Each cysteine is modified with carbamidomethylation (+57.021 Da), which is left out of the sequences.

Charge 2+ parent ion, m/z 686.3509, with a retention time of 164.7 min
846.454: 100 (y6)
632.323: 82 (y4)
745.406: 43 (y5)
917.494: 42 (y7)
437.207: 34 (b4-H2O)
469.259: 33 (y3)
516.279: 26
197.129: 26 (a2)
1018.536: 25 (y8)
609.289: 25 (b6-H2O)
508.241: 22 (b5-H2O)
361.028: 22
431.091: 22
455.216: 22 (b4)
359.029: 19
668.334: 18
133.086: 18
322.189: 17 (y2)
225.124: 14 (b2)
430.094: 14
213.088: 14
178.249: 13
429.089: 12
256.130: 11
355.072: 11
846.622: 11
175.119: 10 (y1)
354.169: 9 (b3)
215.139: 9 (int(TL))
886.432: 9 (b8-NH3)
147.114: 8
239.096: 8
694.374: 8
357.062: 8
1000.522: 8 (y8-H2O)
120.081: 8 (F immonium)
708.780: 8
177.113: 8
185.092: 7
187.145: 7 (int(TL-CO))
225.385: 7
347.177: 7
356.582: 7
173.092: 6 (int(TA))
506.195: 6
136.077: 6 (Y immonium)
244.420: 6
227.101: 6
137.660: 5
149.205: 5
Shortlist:
  (pyro)-QLETATLYFFR (very high, 99%)
Formula: C66H94N14O18 | Calculated monoisotopic mass: 1370.6871 Da | Mass error: +0.1 ppm | Intensity explained: 64% | Bond coverage: 9 of 10 | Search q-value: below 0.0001 | Protein: Fibronectin type-III domain-containing protein (let-805, Q9UB28) | Taxon: Caenorhabditis elegans | Measured neutral mass: 1370.687 Da | Residues whose order the peaks leave open: Q1-L2

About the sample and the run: The material is from Caenorhabditis elegans. About 1,500 worms per replicate were lysed with SDS/guanidinium buffer, sonicated with glass beads, reduced, alkylated and digested by SP3. Label-free DDA HCD nanoLC-MS/MS used a 2 h gradient on a 50 cm C18 column with an Orbitrap Fusion Lumos. Recorded for this sample: material: whole body; genotype: wild type; treatment: Escherichia coli OP50 (control); time: 12 h post L4 (young adult); medium: peptone-free medium plates. The enzyme used for digestion was trypsin. Fragmentation by HCD; spectra measured on Orbitrap Fusion Lumos.